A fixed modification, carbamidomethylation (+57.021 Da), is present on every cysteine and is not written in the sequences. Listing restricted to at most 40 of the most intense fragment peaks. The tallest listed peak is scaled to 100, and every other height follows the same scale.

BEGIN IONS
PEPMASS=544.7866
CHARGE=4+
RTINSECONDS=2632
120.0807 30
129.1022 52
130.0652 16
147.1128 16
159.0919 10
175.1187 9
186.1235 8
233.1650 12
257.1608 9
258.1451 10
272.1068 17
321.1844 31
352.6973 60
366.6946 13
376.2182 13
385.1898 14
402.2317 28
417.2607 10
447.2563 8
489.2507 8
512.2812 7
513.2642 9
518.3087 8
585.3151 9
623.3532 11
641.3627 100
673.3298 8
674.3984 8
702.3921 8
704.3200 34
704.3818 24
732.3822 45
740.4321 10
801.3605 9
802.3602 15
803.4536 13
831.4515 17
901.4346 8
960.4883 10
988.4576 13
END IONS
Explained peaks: y6 = 641.3627, y1-H2O = 129.1022, b5 = 732.3822, y6++ = 321.1844, immonium F = 120.0807, b6 = 831.4515, y1 = 147.1128, a6 = 803.4536, y3 = 376.2182, b5++ = 366.6946, a2 = 233.1650, y6-H2O = 623.3532, immonium W = 159.0919, y2-NH3 = 258.1451, b7 = 960.4883, y7 = 740.4321, b3 = 417.2607, y2-H2O = 257.1608, internal-LREW = 585.3151, y4 = 447.2563, internal-GK = 186.1235
Possible sequences: {"FLREWVESM(+15.99)GGKVPPATQK": 0.99}
PTMs: oxidation on M9
Monoisotopic mass: 2175.1147 Da
Backbone bonds with an ion: 9 of 18
Order not fixed by the main ion series: F1-R3, E4-W5, S8-K12, T17-Q18

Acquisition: The biological source of the sample is Homo sapiens. The sample: clinical group: histologically normal; time: fetal; material: ovary; extract: basic reversed-phase peptide fractionation; method: basic reversed-phase fractionation, LTQ Orbitrap Elite; fraction: 03. Digestion of the proteins employed trypsin. Fragment ions were generated by HCD.